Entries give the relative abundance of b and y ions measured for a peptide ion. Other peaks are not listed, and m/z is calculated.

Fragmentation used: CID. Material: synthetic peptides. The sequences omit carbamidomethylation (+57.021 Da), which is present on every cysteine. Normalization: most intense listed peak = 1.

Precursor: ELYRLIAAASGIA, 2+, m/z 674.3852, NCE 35
m/z=243.134; h=0.02; ann=b2
m/z=260.160; h=0.04; ann=y3
m/z=347.193; h=0.13; ann=y4
m/z=418.230; h=0.13; ann=y5
m/z=430.255; h=0.03; ann=b7++
m/z=465.774; h=0.02; ann=b8++
m/z=471.790; h=0.03; ann=y10++
m/z=489.267; h=0.20; ann=y6
m/z=501.293; h=0.04; ann=b9++
m/z=544.809; h=0.09; ann=b10++
m/z=553.322; h=0.05; ann=y11++
m/z=560.304; h=0.07; ann=y7
m/z=573.319; h=0.60; ann=b11++
m/z=629.861; h=1.00; ann=b12++
m/z=788.466; h=0.01; ann=b6
m/z=859.504; h=0.45; ann=b7
m/z=930.541; h=0.30; ann=b8
m/z=1001.578; h=0.44; ann=b9
m/z=1088.610; h=0.21; ann=b10
m/z=1145.631; h=0.34; ann=b11
m/z=1218.720; h=0.02; ann=y12

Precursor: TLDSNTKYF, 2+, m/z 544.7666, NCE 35
m/z=166.086; h=0.13; ann=y1
m/z=215.139; h=0.19; ann=b2
m/z=329.150; h=0.18; ann=y2
m/z=330.166; h=0.11; ann=b3
m/z=336.671; h=0.02; ann=y5++
m/z=380.187; h=0.09; ann=y6++
m/z=417.198; h=0.04; ann=b4
m/z=437.701; h=0.05; ann=y7++
m/z=457.245; h=0.07; ann=y3
m/z=462.227; h=0.28; ann=b8++
m/z=494.243; h=0.04; ann=y8++
m/z=531.241; h=0.10; ann=b5
m/z=558.292; h=0.09; ann=y4
m/z=632.289; h=0.09; ann=b6
m/z=672.335; h=0.06; ann=y5
m/z=759.367; h=0.15; ann=y6
m/z=760.384; h=0.26; ann=b7
m/z=874.394; h=1.00; ann=y7
m/z=923.447; h=0.46; ann=b8

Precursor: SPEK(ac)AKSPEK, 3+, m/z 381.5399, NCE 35
m/z=147.113; h=0.12; ann=y1
m/z=185.092; h=0.12; ann=b2
m/z=230.624; h=0.04; ann=y4++
m/z=294.671; h=0.04; ann=y5++
m/z=314.135; h=0.04; ann=b3
m/z=330.190; h=0.04; ann=y6++
m/z=342.190; h=0.08; ann=b6++
m/z=373.208; h=0.22; ann=y3
m/z=415.243; h=0.10; ann=y7++
m/z=434.232; h=0.04; ann=b8++
m/z=460.240; h=0.14; ann=y4
m/z=479.764; h=1.00; ann=y8++
m/z=484.240; h=0.10; ann=b4
m/z=498.753; h=0.27; ann=b9++
m/z=528.290; h=0.88; ann=y9++
m/z=555.277; h=0.06; ann=b5
m/z=683.372; h=0.02; ann=b6

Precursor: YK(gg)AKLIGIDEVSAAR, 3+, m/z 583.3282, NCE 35
m/z=175.119; h=0.03; ann=y1
m/z=246.156; h=0.06; ann=y2
m/z=317.193; h=0.16; ann=y3
m/z=359.716; h=0.02; ann=b5++
m/z=374.185; h=0.04; ann=y7++
m/z=404.225; h=0.94; ann=y4
m/z=406.208; h=0.15; ann=b2
m/z=416.258; h=0.16; ann=b6++
m/z=430.727; h=0.09; ann=y8++
m/z=444.769; h=0.09; ann=b7++
m/z=459.238; h=0.04; ann=y9++
m/z=477.246; h=0.06; ann=b3
m/z=501.311; h=0.61; ann=b8++
m/z=503.294; h=0.63; ann=y5
m/z=515.780; h=0.07; ann=y10++
m/z=558.824; h=0.69; ann=b9++
m/z=572.322; h=0.07; ann=y11++
m/z=605.341; h=0.07; ann=b4
m/z=623.346; h=0.52; ann=b10++
m/z=632.336; h=0.42; ann=y6
m/z=636.370; h=0.04; ann=y12++
m/z=671.888; h=0.47; ann=y13++
m/z=672.880; h=0.55; ann=b11++
m/z=716.396; h=0.14; ann=b12++
m/z=718.425; h=0.14; ann=b5
m/z=747.363; h=1.00; ann=y7
m/z=751.914; h=0.07; ann=b13++
m/z=787.433; h=0.03; ann=b14++
m/z=792.957; h=0.05; ann=y14++
m/z=831.509; h=0.28; ann=b6
m/z=860.447; h=0.07; ann=y8
m/z=888.530; h=0.19; ann=b7
m/z=917.469; h=0.27; ann=y9
m/z=1001.614; h=0.14; ann=b8
m/z=1030.553; h=0.02; ann=y10
m/z=1116.641; h=0.02; ann=b9
m/z=1245.684; h=0.02; ann=b10

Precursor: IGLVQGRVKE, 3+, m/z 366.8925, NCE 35
m/z=148.060; h=0.02; ann=y1
m/z=171.113; h=0.07; ann=b2
m/z=284.197; h=0.03; ann=b3
m/z=294.677; h=0.02; ann=y5++
m/z=358.706; h=0.11; ann=y6++
m/z=408.240; h=0.20; ann=y7++
m/z=464.782; h=0.39; ann=y8++
m/z=476.309; h=0.03; ann=b9++
m/z=493.293; h=1.00; ann=y9++

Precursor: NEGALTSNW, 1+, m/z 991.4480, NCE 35
m/z=301.114; h=0.13; ann=b3
m/z=319.140; h=0.13; ann=y2
m/z=372.151; h=0.29; ann=b4
m/z=406.172; h=0.13; ann=y3
m/z=485.235; h=0.53; ann=b5
m/z=507.220; h=0.66; ann=y4
m/z=586.283; h=0.83; ann=b6
m/z=620.304; h=1.00; ann=y5
m/z=673.315; h=0.46; ann=b7
m/z=691.341; h=0.16; ann=y6
m/z=748.362; h=0.72; ann=y7
m/z=787.358; h=0.98; ann=b8
m/z=877.405; h=0.31; ann=y8

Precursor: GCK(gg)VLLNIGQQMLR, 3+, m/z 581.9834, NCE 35
m/z=175.119; h=0.04; ann=y1
m/z=218.059; h=0.01; ann=b2
m/z=274.155; h=0.02; ann=y4++
m/z=288.203; h=0.09; ann=y2
m/z=336.679; h=0.01; ann=b5++
m/z=338.184; h=0.04; ann=y5++
m/z=366.695; h=0.08; ann=y6++
m/z=393.221; h=0.05; ann=b6++
m/z=419.243; h=0.14; ann=y3
m/z=423.237; h=0.18; ann=y7++
m/z=450.242; h=0.17; ann=b7++
m/z=460.197; h=0.07; ann=b3
m/z=480.258; h=0.29; ann=y8++
m/z=506.784; h=0.72; ann=b8++
m/z=535.295; h=0.14; ann=b9++
m/z=536.800; h=0.15; ann=y9++
m/z=547.302; h=0.19; ann=y4
m/z=559.266; h=0.13; ann=b4
m/z=593.342; h=0.04; ann=y10++
m/z=599.324; h=0.07; ann=b10++
m/z=642.876; h=0.09; ann=y11++
m/z=663.353; h=0.07; ann=b11++
m/z=672.350; h=0.18; ann=b5
m/z=675.361; h=0.21; ann=y5
m/z=728.874; h=0.17; ann=b12++
m/z=732.382; h=1.00; ann=y6
m/z=763.945; h=0.09; ann=y12++
m/z=785.434; h=0.42; ann=b6
m/z=843.961; h=0.02; ann=y13++
m/z=845.466; h=0.11; ann=y7
m/z=899.477; h=0.18; ann=b7
m/z=959.509; h=0.06; ann=y8
m/z=1012.561; h=0.05; ann=b8
m/z=1069.582; h=0.01; ann=b9

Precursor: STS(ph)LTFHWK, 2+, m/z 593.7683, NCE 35
m/z=189.087; h=0.06; ann=b2
m/z=309.163; h=0.01; ann=y4++
m/z=333.192; h=0.34; ann=y2
m/z=356.085; h=0.04; ann=b3
m/z=416.229; h=0.06; ann=y6++
m/z=469.169; h=0.01; ann=b4
m/z=470.251; h=0.16; ann=y3
m/z=499.728; h=1.00; ann=y7++
m/z=520.716; h=0.04; ann=b8++
m/z=550.252; h=0.03; ann=y8++
m/z=570.217; h=0.06; ann=b5
m/z=617.319; h=0.23; ann=y4
m/z=717.286; h=0.02; ann=b6
m/z=718.367; h=0.36; ann=y5
m/z=831.451; h=0.63; ann=y6
m/z=854.344; h=0.18; ann=b7
m/z=998.450; h=0.11; ann=y7
m/z=1040.424; h=0.09; ann=b8

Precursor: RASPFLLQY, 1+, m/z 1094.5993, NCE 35
m/z=315.178; h=0.02; ann=b3
m/z=412.230; h=0.01; ann=b4
m/z=423.224; h=0.01; ann=y3
m/z=536.308; h=0.02; ann=y4
m/z=559.299; h=0.09; ann=b5
m/z=672.383; h=0.14; ann=b6
m/z=780.429; h=0.15; ann=y6
m/z=785.467; h=0.34; ann=b7
m/z=867.461; h=0.08; ann=y7
m/z=913.525; h=1.00; ann=b8
m/z=938.498; h=0.01; ann=y8

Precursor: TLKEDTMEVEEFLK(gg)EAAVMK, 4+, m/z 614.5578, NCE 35
m/z=215.139; h=0.04; ann=b2
m/z=278.153; h=0.05; ann=y2
m/z=335.192; h=0.03; ann=y8+++
m/z=343.234; h=0.03; ann=b3
m/z=344.679; h=0.05; ann=b6++
m/z=377.222; h=0.06; ann=y3
m/z=410.199; h=0.08; ann=b7++
m/z=427.229; h=0.01; ann=y10+++
m/z=445.742; h=0.26; ann=y7++
m/z=448.259; h=0.13; ann=y4
m/z=470.243; h=0.03; ann=y11+++
m/z=472.277; h=0.02; ann=b4
m/z=474.721; h=0.18; ann=b8++
m/z=502.284; h=0.14; ann=y8++
m/z=503.266; h=0.19; ann=y12+++
m/z=519.296; h=0.12; ann=y5
m/z=524.255; h=0.20; ann=b9++
m/z=546.280; h=0.07; ann=y13+++
m/z=575.818; h=0.08; ann=y9++
m/z=587.304; h=0.11; ann=b5
m/z=588.776; h=0.44; ann=b10++
m/z=589.960; h=0.13; ann=y14+++
m/z=603.298; h=0.14; ann=b14+++
m/z=623.643; h=0.01; ann=y15+++
m/z=640.339; h=0.15; ann=y10++
m/z=646.312; h=0.04; ann=b15+++
m/z=648.339; h=0.21; ann=y6
m/z=653.298; h=0.05; ann=b11++
m/z=661.985; h=0.02; ann=y16+++
m/z=669.991; h=0.13; ann=b16+++
m/z=688.351; h=0.23; ann=b6
m/z=693.670; h=0.02; ann=b17+++
m/z=704.861; h=0.28; ann=y11++
m/z=726.832; h=0.09; ann=b12++
m/z=747.697; h=0.56; ann=y18+++
m/z=754.395; h=0.42; ann=y12++
m/z=770.373; h=0.04; ann=b19+++
m/z=783.374; h=0.18; ann=b13++
m/z=785.392; h=0.03; ann=y19+++
m/z=818.916; h=0.37; ann=y13++
m/z=819.392; h=1.00; ann=b7
m/z=884.436; h=0.12; ann=y14++
m/z=890.476; h=0.03; ann=y7
m/z=904.443; h=0.06; ann=b14++
m/z=934.960; h=0.01; ann=y15++
m/z=948.434; h=0.12; ann=b8
m/z=968.964; h=0.04; ann=b15++
m/z=1004.483; h=0.02; ann=b16++
m/z=1047.503; h=0.01; ann=b9
m/z=1089.535; h=0.02; ann=b18++

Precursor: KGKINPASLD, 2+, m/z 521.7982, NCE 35
m/z=186.124; h=0.01; ann=b2
m/z=247.129; h=0.15; ann=y2
m/z=314.219; h=0.05; ann=b3
m/z=334.161; h=0.07; ann=y3
m/z=355.221; h=0.06; ann=b7++
m/z=398.737; h=0.21; ann=b8++
m/z=405.198; h=0.03; ann=y4
m/z=427.303; h=0.09; ann=b4
m/z=429.240; h=0.05; ann=y8++
m/z=455.279; h=1.00; ann=b9++
m/z=457.751; h=0.05; ann=y9++
m/z=502.251; h=0.38; ann=y5
m/z=541.346; h=0.23; ann=b5
m/z=616.294; h=0.13; ann=y6
m/z=638.398; h=0.04; ann=b6
m/z=709.436; h=0.44; ann=b7
m/z=729.378; h=0.04; ann=y7
m/z=796.468; h=0.41; ann=b8
m/z=857.473; h=0.02; ann=y8
m/z=909.552; h=0.04; ann=b9
m/z=914.494; h=0.25; ann=y9